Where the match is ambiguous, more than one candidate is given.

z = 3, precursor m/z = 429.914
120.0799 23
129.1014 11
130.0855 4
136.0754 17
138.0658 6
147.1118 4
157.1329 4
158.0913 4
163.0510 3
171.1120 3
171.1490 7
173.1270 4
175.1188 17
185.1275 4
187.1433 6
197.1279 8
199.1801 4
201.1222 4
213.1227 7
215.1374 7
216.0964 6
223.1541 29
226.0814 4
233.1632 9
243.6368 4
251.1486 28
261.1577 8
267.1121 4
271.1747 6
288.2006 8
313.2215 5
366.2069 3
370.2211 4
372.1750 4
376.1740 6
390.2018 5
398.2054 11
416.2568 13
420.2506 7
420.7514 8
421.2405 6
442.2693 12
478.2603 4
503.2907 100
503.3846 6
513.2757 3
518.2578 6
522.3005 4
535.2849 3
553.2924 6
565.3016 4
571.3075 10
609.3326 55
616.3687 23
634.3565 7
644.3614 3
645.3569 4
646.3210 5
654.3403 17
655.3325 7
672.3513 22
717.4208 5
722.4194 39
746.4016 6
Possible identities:
- KALEETISQLR (0.99)
Modifications: none
Chemical formula: C55H98N16O19
Calculated mass: 1286.7194 Da
Intensity explained: 40%
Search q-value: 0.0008
Residues whose order the peaks leave open: K1-L3
Ions assigned: y1-NH3 158.0913, y1 175.1188, b4-NH3 2+ 213.1227, y4-NH3 2+ 243.6368, y2-NH3 271.1747, y2 288.2006, b3 313.2215, LEE internal 372.1750, y3 416.2568, b4 442.2693, y4 503.2907, b5-H2O 553.2924, b5 571.3075, y5 616.3687, parent 2+ 644.3614, b6-H2O 654.3403, b6-NH3 655.3325, b6 672.3513, y6 717.4208

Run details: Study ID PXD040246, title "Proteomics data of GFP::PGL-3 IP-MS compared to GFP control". This sample is of Caenorhabditis elegans origin. Embryo extracts incubated with GFP-Trap beads, washed, boiled in SDS buffer, SDS-PAGE and in-gel digestion; nanoLC (C18, 73-min gradient) on Orbitrap Exploris 480 with FAIMS Pro (CV -45/-65), DDA, label-free quantification. The sample: material: embryos; treatment: heat stress (26 °C); extract: GFP-Trap immunoprecipitation. Protease used: trypsin. Instrument: Orbitrap Exploris 480 (fragmentation by HCD).